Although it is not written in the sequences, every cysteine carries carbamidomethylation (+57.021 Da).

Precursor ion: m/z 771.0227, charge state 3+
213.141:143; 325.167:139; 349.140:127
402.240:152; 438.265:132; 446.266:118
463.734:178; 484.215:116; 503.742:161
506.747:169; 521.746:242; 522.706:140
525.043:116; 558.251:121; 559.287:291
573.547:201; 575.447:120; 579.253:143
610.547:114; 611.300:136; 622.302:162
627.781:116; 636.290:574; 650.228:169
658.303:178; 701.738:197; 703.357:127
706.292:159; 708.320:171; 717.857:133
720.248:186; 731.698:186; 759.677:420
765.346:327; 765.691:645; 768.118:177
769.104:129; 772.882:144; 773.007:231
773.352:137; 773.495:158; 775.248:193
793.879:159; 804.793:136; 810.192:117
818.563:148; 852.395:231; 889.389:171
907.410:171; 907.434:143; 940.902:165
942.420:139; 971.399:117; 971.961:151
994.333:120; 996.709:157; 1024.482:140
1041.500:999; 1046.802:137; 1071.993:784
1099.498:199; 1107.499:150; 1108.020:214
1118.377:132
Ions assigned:
463.734 → y7-H2O++
559.287 → y4+
579.253 → b10++
611.300 → b6+
708.320 → b7-H2O+
765.346 → parent-NH3+++
907.434 → y14++
1024.482 → y8-NH3+
1041.500 → y8+
1071.993 → y17++
1107.499 → y18++
Sequence: PASNQLDRDCLPEQQQQQR
Match probability: 0.70
Other possibilities: something unlisted (0.30)
Measured neutral mass: 2310.046 Da

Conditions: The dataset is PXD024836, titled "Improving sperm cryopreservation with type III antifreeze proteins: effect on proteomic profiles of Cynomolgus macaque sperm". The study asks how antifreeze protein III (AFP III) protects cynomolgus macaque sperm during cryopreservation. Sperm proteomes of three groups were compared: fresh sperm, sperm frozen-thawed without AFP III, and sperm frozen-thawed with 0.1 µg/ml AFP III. The peptides come from proteins digested with trypsin. The instrument in this experiment was timsTOF Pro.